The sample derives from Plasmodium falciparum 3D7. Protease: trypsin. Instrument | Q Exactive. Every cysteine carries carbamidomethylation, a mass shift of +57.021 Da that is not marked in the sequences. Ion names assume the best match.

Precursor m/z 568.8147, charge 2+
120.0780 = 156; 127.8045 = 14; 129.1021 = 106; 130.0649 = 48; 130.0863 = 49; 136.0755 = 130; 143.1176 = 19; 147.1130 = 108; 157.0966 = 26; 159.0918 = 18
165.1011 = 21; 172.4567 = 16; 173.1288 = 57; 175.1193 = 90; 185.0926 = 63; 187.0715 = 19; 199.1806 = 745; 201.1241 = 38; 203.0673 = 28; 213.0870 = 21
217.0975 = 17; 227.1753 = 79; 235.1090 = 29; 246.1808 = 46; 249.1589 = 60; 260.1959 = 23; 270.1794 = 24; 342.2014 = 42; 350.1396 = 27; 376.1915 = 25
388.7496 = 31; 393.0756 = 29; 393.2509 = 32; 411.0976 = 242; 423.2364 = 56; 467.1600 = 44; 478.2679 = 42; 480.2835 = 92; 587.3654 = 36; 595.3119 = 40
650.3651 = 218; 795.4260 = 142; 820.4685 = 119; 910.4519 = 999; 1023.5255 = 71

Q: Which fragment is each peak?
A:
* 147.1130 = y1
* 246.1808 = y2
* 393.2509 = y3
* 480.2835 = y4
* 595.3119 = y5
* 795.4260 = y7
* 910.4519 = y8
* 1023.5255 = y9
* 227.1753 = b2
* 342.2014 = b3
* 129.1021 = y1-18
* 130.0863 = y1-17
* 199.1806 = a2
* 173.1288 = int. SI-28
* 201.1241 = int. SI
* 203.0673 = int. DS
* 217.0975 = int. SF-18
* 235.1090 = int. SF
* 120.0780 = imm F

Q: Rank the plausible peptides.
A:
* IIDSIDSFVK - 99%

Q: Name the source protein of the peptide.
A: Clathrin heavy chain (PF3D7_1219100, Q8I5L6), residues 1440 to 1449.

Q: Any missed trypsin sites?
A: None were missed.